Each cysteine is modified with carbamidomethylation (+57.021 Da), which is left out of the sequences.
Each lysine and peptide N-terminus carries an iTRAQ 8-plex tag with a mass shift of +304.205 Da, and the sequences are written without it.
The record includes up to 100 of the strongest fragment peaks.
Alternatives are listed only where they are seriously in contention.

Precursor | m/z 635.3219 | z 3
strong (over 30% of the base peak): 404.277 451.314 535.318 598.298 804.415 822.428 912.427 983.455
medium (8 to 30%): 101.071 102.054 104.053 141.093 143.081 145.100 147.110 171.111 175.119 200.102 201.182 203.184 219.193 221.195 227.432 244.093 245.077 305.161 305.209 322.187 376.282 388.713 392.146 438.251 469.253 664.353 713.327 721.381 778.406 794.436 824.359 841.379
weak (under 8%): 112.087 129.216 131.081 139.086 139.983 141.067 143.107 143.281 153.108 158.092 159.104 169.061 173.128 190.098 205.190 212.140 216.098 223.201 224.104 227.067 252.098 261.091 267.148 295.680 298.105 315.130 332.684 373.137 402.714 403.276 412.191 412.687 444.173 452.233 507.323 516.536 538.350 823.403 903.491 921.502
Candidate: VMEGTVAAQDEFFR (firm, 99%)
Modified residues: only the fixed ones; Chemical formula: C77[13C]7H130N21[15N]O26S; Intensity explained: 69%; Cleavages seen: 13 of 13; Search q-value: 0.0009; Protein match: Tyrosine-protein kinase (CSK, A0A452FQZ5); Position in protein: 172-185
Marked peaks:
175.12	y1+ +R
322.19	y2+ +F
469.25	y3+ +F
598.30	y4+ +E
713.33	y5+ +D
841.38	y6+ +Q
912.43	y7+ +A
983.46	y8+ +A
404.28	b1+ +V
535.32	b2+ +M
664.35	b3+ +E
721.38	b4+ +G
822.43	b5+ +T
921.50	b6+ +V
158.09	y1-NH3+
305.16	y2-NH3+
452.23	y3-NH3+
824.36	y6-NH3+
412.19	y6-H2O++
412.69	y6-NH3++
804.42	b5-H2O+
903.49	b6-H2O+
376.28	a1+
507.32	a2+
794.44	a5+
143.08	AA internal
171.11	VA internal
200.10	AQ internal
216.10	QD-CO internal
227.07	DE-H2O internal
244.09	QD internal
245.08	DE internal
261.09	ME internal
315.13	AQD internal
392.15	DEF internal
444.17	AQDE internal
101.07	imm(Q)
102.05	imm(E)
104.05	imm(M)
112.09	imm(R-NH3)
305.21	cleaved tag

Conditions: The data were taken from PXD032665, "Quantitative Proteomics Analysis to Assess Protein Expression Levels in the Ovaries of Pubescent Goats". organism=Capra hircus. The sample: strain: Anhui white goat; material: ovary; itraq mix: prepubertal and pubertal ovaries. The enzyme used for digestion was trypsin. Mass spectrometer: Q Exactive HF.